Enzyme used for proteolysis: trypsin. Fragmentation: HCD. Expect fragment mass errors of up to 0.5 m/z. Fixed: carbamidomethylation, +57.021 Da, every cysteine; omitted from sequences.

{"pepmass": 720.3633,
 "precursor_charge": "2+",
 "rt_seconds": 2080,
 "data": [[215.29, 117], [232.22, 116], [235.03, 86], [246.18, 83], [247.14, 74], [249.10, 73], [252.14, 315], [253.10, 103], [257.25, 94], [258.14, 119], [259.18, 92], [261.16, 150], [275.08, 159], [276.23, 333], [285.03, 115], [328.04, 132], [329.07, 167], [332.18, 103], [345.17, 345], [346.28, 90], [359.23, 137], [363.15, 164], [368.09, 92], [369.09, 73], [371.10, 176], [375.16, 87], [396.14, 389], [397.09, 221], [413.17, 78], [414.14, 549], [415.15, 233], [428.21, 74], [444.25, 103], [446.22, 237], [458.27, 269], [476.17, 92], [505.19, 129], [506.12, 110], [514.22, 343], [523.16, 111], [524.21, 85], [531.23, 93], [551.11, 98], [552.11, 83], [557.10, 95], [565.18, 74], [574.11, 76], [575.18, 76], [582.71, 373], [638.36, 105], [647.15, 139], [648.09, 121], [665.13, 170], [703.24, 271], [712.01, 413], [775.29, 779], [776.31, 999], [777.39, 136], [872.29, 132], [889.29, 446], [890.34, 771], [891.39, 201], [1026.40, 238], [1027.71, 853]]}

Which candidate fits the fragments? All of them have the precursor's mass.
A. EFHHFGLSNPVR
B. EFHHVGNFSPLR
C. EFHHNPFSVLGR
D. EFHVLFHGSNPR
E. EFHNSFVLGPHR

Final answer: C, EFHHNPFSVLGR.

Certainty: firm, 99%
Annotation:
ion	m/z
y3	345.17
y4	444.25
y5	531.23
y7	775.29
y8	889.29
y9	1026.40
y10++	582.71
b3	414.14
b4	551.11
b5	665.13
y3-NH3	328.04
y8-NH3	872.29
b3-H2O	396.14
b5-H2O	647.15
a2	249.10
a4	523.16
y5-NH3 or y9++	514.22